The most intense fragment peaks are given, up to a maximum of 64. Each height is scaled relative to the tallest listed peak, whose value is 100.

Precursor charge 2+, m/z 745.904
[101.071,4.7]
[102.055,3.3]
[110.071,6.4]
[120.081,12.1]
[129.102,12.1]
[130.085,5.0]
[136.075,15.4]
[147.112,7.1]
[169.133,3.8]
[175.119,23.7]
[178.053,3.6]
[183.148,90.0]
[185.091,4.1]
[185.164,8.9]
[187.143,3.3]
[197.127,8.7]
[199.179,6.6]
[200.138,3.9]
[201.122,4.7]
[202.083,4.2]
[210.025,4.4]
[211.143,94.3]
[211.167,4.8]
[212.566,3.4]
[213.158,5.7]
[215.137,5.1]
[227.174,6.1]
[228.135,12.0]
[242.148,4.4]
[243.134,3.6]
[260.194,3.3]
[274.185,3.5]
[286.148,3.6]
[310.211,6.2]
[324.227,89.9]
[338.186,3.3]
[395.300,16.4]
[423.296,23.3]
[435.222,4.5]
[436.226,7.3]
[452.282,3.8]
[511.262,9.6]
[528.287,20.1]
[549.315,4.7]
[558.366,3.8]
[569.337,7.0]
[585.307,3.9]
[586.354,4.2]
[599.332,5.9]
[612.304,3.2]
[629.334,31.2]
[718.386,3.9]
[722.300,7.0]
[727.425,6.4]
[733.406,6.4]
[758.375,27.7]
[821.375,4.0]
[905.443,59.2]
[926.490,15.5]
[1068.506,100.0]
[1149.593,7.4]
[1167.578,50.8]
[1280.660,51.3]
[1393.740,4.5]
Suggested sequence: PILVYFETPQQR (prob. 0.99)
Modified residues: none
Elemental formula: C70H107N17O19
Calculated monoisotopic mass: 1489.7929 Da
Intensity explained: 79%
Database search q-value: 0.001
Fragment annotation:
ion	m/z
imm(Q)	101.071
imm(E)	102.055
imm(F)	120.081
imm(Y)	136.075
y1	175.119
a2	183.148
internal LV-CO	185.164
internal IL-CO	199.179
b2	211.143
internal LV	213.158
internal IL	227.174
y2-NH3	286.148
b3	324.227
a4	395.300
b4	423.296
y4-NH3	511.262
y4	528.287
a5	558.366
b5	586.354
y5-NH3	612.304
y5	629.334
y6	758.375
y7	905.443
y8	1068.506
y9	1167.578
y10	1280.660
y11	1393.740

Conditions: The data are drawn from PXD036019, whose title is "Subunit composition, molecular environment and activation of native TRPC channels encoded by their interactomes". The study's record names Mus musculus and Rattus norvegicus. The digesting enzyme was trypsin.